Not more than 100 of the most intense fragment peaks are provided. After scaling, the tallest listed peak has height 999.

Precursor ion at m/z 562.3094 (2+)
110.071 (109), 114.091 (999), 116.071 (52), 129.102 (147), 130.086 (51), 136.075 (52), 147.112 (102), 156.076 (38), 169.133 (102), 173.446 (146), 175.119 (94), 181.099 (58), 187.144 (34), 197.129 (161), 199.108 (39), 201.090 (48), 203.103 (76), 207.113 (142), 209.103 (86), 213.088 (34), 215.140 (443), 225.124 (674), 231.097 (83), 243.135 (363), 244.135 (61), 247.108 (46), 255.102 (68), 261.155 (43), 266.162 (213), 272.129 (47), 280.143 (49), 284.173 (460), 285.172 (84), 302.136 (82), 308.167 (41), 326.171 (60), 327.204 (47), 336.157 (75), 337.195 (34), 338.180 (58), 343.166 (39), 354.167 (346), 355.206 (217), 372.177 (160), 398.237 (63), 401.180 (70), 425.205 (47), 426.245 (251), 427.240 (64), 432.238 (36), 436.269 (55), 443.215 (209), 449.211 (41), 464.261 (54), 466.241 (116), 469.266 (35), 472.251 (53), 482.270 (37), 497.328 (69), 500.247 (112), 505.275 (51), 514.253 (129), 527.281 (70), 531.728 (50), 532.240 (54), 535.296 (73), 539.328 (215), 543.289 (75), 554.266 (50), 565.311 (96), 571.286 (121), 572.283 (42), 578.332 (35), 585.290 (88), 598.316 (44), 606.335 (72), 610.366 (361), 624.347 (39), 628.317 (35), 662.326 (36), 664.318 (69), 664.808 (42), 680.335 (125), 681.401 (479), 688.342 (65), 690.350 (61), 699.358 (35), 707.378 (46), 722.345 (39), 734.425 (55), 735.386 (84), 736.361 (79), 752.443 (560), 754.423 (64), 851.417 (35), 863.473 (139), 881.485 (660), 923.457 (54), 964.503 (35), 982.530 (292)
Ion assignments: 114.091 is a1, 225.124 is b2-H2O, 881.485 is y9, 752.443 is y8, 681.401 is y7, 284.173 is y2, 215.140 is a2, 243.135 is b2, 610.366 is y6, 354.167 is b3-H2O, 982.530 is y10, 426.245 is y4, 355.206 is y3, 539.328 is y5, 266.162 is y2-H2O, 443.215 is b4, 372.177 is b3, 129.102 is y1-H2O, 863.473 is y9-H2O, 514.253 is b5, 110.071 is immonium H, 147.112 is y1, 585.290 is b6, 209.103 is internal-AH, 231.097 is internal-TE, 302.136 is internal-TEA, 203.103 is internal-TE-CO, 338.180 is y3-NH3, 130.086 is y1-NH3, 280.143 is internal-AAH, 425.205 is b4-H2O, 327.204 is internal-AAAL, 432.238 is y9-H2O²⁺, 213.088 is internal-TE-H2O
Candidates: {"(ac)-VTEAAALAAHK": "high"}
Formula: C49H82N14O16
Cleavages seen: 10 of 10
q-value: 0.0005
Species: Fusobacterium nucleatum
Measured neutral mass: 1122.604 Da

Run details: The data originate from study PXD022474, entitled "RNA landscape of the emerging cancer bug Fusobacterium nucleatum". Source species: Fusobacterium nucleatum subsp. nucleatum ATCC 23726. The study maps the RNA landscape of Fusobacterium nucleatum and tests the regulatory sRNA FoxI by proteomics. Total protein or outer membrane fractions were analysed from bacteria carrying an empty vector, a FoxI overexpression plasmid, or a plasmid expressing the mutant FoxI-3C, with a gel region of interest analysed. Digestion: trypsin. The measurements used Orbitrap Fusion as the mass spectrometer and HCD for fragmentation.